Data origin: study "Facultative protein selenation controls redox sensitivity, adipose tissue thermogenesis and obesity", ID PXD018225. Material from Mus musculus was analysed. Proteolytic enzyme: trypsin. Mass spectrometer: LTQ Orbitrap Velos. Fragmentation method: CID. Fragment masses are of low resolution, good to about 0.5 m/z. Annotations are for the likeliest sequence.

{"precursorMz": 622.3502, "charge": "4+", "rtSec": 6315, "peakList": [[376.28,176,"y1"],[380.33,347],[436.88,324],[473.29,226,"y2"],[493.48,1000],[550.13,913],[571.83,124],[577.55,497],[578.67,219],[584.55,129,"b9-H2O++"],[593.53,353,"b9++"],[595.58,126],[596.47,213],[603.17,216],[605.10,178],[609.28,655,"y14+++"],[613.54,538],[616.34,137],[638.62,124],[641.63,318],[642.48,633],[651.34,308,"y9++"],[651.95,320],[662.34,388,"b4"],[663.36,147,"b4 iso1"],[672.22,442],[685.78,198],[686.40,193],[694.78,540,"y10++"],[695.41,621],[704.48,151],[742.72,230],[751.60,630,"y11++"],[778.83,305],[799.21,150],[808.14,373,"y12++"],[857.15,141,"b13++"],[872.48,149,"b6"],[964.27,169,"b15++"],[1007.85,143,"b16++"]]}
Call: (tmt)-TSPFPILLSFENHVDSPK(tmt)
Probability: 99%
Mods: a TMT 6/10/11-plex tag on the N-terminus and a TMT 6/10/11-plex tag on K18; Calculated mass: 2485.3623 Da; Mass error: +3.8 ppm; Matched intensity: 35%; Measured neutral mass: 2485.372 Da; Order not fixed by the main ion series: T1-F4, P5-I6, F10-H13, V14-D15